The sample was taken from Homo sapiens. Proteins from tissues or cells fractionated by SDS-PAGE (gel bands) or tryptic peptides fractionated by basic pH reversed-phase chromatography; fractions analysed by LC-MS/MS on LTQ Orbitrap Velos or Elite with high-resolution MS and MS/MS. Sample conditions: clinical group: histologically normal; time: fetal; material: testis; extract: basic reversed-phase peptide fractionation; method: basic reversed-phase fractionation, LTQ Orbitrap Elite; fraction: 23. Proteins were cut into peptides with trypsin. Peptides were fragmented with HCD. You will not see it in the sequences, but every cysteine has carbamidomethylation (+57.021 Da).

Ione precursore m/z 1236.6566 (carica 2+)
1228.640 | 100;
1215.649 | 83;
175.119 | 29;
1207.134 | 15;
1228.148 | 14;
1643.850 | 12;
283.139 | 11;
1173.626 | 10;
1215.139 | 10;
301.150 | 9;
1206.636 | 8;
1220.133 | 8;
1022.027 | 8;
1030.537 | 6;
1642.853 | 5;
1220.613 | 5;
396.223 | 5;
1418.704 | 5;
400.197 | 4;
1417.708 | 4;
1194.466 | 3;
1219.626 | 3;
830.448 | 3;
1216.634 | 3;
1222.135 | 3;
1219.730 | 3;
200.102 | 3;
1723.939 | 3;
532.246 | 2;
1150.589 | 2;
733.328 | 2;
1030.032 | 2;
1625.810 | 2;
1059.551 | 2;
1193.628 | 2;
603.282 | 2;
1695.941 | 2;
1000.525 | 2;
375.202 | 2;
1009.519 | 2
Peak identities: y1 +R at 175.119, y5 at 532.246, y6 +A at 603.282, y10 at 1059.551, y14 at 1417.708, y16 +PK at 1642.853, y19^2+ +PYR at 1030.032, b2 +[Carbamyl]-GV at 200.102, b3 +T at 301.150, b7 at 830.448, y3-18 at 400.197, y7-17 at 733.328, y16-17 at 1625.810, b3-18 at 283.139, b4-18 at 396.223, prec-17^2+ at 1228.148, y14 isotope at 1418.704
Likeliest peptide: [Carbamyl]-GVTIPYRPKPSSSPVIFAGGQDR
ID confidence: 90%
Close rivals: none in contention
Modified residues: carbamylation on the N-terminus
Elemental formula: C110H174N32O33
Calculated mass: 2471.2921 Da
Error: +2.6 ppm
Matched intensity: 26%
Cleavages seen: 9 of 22